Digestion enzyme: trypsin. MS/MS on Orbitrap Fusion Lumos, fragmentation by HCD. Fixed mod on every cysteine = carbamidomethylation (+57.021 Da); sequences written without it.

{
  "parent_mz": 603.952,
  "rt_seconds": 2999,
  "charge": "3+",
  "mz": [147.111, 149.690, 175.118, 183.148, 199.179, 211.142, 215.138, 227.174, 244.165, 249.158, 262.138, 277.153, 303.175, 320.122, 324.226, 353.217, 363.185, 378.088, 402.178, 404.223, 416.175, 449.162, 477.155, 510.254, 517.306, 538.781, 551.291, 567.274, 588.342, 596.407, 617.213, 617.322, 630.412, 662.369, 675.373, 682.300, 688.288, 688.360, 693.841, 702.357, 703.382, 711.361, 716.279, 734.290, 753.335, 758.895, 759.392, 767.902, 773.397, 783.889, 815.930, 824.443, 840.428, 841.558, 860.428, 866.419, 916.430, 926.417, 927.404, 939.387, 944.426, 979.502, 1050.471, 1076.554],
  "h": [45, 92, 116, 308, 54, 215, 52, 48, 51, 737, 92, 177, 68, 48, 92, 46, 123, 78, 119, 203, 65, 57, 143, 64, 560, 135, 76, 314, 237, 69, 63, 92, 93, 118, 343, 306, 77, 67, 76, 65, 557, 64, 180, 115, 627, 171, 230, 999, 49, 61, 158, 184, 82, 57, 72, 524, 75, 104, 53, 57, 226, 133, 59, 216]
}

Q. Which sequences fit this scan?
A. EKCCGVPLIAN(deam)GFTDK
Confidence in the match: firm
Also possible: n/a

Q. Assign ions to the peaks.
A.
147.111 → y1
262.138 → y2
320.122 → int(N(deam)GF)
324.226 → int(PLI)
363.185 → y3
378.088 → int(CCG)
416.175 → b7^2+
449.162 → int(KCC)
477.155 → int(CCGV)
510.254 → y4
538.781 → y10^2+
567.274 → y5
617.213 → b5-18
682.300 → y6
716.279 → b6-18
734.290 → b6
753.335 → y7
866.419 → y8
916.430 → a8
926.417 → b8-18
927.404 → b8-17
944.426 → b8
979.502 → y9
1076.554 → y10

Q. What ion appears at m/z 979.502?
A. m/z 979.502 is assigned as y9, that is, the last 9 residues (LIANGFTDK), charge 1+.

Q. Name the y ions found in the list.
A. y1, y2, y3, y4, y5, y6, y7, y8, y9 and y10.

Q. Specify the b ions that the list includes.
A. b6, b7 and b8.